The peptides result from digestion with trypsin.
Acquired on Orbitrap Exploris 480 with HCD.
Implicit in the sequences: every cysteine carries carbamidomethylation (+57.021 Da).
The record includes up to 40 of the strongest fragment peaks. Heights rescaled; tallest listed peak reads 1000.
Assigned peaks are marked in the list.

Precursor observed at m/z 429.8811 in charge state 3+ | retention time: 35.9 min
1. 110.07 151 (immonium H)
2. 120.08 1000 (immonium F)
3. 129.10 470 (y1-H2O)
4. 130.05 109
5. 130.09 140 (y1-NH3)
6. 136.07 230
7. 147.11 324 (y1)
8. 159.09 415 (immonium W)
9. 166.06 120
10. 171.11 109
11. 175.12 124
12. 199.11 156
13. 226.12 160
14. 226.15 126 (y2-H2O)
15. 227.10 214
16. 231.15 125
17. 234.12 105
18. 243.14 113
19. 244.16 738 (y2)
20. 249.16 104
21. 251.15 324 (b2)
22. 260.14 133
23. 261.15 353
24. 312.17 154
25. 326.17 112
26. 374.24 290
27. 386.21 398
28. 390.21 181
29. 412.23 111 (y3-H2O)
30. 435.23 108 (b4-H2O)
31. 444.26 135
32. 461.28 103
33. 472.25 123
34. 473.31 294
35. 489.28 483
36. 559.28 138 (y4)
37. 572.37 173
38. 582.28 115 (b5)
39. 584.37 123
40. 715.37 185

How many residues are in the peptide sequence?
A total of 10 residues.

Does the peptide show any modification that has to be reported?
None.

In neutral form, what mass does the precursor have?
Neutral mass = 3 × (m/z − 1.00728) = 1286.621 Da.

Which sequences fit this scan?
IHTTEFEWPK
How sure: firm
Runners-up: none

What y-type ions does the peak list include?
y1, y2 and y4.

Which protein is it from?
Ribosome quality control complex subunit NEMF (NEMF, O60524), residues 58 to 67.

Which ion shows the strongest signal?
At m/z 120.08 the ion is immonium F, which denotes the immonium ion of phenylalanine.